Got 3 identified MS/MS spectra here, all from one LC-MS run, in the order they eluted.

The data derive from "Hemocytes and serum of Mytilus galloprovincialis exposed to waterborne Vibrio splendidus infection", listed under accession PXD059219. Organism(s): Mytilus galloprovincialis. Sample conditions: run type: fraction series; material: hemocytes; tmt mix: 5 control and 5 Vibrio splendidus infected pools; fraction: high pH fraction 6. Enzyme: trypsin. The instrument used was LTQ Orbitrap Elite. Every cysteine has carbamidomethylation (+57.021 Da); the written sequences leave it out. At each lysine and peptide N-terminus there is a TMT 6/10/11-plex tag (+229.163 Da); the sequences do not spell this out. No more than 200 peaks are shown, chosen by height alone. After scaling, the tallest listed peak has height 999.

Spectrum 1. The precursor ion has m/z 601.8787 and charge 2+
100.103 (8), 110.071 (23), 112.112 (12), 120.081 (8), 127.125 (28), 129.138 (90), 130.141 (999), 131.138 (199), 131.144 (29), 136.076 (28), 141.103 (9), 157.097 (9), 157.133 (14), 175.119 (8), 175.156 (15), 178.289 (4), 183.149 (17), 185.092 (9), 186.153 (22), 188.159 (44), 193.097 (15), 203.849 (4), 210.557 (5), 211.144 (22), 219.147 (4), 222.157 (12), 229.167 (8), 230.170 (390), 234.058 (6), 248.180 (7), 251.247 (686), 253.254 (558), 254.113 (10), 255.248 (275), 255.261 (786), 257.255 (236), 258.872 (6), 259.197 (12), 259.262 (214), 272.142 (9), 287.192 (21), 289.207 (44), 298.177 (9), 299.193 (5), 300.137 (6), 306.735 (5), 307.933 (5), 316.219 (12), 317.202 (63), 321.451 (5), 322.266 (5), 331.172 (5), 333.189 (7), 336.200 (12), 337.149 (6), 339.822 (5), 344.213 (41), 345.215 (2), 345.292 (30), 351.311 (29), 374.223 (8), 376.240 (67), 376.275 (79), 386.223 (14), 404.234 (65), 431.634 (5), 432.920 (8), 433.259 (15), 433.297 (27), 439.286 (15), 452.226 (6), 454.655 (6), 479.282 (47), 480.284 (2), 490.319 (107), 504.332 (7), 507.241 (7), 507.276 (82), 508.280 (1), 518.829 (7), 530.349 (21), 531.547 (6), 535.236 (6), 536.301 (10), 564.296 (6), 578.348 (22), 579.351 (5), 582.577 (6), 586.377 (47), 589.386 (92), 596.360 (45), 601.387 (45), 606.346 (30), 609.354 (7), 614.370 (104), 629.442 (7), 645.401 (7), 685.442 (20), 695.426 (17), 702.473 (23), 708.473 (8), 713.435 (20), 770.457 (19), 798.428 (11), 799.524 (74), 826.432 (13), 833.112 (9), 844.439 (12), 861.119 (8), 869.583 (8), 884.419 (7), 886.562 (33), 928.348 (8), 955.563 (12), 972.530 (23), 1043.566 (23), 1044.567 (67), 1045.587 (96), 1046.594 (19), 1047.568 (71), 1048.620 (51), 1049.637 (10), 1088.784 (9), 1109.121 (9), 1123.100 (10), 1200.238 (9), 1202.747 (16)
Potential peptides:
* SSPLVGGK (prob. 0.99)
Calculated monoisotopic mass: 1201.7436 Da | Mass error: -0.6 ppm | Protein: WAS/WASL-interacting protein (MGAL_10B034013, A0A8B6C2K3)
Matched peaks: 127.125 [reporter], 129.138 [reporter], 130.141 [reporter], 131.138 [reporter], 131.144 [reporter], 230.170 [whole tag], 289.207 [a1], 317.202 [b1], 376.240 [a2], 376.275 [y1], 386.223 [b2-H2O], 404.234 [b2], 433.297 [y2], 490.319 [y3], 586.377 [a4], 589.386 [y4], 596.360 [b4-H2O], 614.370 [b4], 685.442 [y5-NH3], 695.426 [b5-H2O], 702.473 [y5], 713.435 [b5], 770.457 [b6], 799.524 [y6], 886.562 [y7], 1202.747 [precursor]

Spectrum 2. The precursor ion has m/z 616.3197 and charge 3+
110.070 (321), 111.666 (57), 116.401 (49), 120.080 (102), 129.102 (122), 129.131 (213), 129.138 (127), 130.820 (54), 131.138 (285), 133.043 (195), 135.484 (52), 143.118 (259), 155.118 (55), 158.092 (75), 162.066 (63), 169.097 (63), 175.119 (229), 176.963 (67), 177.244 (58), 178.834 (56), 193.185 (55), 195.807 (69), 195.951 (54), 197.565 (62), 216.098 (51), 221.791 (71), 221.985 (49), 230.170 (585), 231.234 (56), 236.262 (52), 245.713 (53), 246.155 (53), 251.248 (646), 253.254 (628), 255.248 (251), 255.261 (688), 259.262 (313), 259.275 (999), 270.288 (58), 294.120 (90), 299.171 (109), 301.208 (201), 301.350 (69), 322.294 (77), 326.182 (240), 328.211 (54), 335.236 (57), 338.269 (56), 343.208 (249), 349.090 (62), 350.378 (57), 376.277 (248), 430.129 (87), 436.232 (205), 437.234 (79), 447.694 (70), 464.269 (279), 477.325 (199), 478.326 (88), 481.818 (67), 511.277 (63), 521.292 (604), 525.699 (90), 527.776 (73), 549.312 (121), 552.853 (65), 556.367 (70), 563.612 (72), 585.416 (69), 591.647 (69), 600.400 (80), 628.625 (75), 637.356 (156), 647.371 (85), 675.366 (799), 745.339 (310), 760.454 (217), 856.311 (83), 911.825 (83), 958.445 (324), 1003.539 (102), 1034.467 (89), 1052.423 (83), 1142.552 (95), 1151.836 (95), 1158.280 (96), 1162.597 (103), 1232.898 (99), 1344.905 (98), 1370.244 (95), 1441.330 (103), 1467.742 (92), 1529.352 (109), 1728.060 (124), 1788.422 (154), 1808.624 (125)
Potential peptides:
* AYGPGLTGGVCNQPAR (prob. 0.99)
Calculated monoisotopic mass: 1845.9359 Da | Mass error: +0.8 ppm | Protein: Calponin-homology (CH) domain-containing protein (MGAL_10B092334B, A0A8B6CEG0)
Matched peaks: 129.131 [reporter], 129.138 [reporter], 131.138 [reporter], 133.043 [Imm-C(cam)], 158.092 [y1-NH3], 175.119 [y1], 216.098 [int TGG], 230.170 [whole tag], 246.155 [y2], 301.208 [b1], 326.182 [y3-NH3], 343.208 [y3], 464.269 [b2], 521.292 [b3], 647.371 [a5], 675.366 [b5], 745.339 [y6], 958.445 [y9], 1003.539 [b9]

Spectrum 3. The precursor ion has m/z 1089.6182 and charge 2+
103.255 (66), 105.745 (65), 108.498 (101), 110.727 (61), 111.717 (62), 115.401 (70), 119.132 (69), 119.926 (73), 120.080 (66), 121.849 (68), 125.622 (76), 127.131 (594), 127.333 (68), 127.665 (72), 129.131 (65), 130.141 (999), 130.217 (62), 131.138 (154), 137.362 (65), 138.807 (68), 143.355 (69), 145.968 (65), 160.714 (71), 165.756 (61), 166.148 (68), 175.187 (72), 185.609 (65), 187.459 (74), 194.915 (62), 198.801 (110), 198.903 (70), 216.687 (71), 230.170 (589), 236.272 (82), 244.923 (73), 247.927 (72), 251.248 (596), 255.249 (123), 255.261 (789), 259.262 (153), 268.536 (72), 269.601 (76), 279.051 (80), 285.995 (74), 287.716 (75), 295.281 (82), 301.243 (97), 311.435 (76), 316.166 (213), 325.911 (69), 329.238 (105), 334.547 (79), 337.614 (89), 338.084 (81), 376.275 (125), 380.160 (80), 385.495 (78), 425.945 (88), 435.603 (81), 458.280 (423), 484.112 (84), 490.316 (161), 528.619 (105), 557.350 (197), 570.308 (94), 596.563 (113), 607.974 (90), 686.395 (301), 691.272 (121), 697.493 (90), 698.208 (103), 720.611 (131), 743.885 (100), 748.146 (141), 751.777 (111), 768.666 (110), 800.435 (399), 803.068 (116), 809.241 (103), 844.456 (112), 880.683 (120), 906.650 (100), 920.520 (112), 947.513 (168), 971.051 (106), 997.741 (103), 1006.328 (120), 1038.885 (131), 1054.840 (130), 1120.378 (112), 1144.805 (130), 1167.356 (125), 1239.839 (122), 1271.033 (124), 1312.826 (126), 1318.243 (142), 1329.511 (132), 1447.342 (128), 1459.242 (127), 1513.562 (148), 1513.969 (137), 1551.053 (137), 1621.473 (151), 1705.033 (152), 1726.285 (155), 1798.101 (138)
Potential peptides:
* VEVENFPAFIVVDNK (prob. 0.99)
Calculated monoisotopic mass: 2177.2138 Da | Mass error: +3.7 ppm | Protein: fumarate hydratase (MGAL_10B058932, A0A8B6CSE8)
Matched peaks: 120.080 [Imm-F], 127.131 [reporter], 129.131 [reporter], 130.141 [reporter], 131.138 [reporter], 230.170 [whole tag], 301.243 [a1], 329.238 [b1], 376.275 [y1], 458.280 [b2], 490.316 [y2], 557.350 [b3], 686.395 [b4], 800.435 [b5], 947.513 [b6]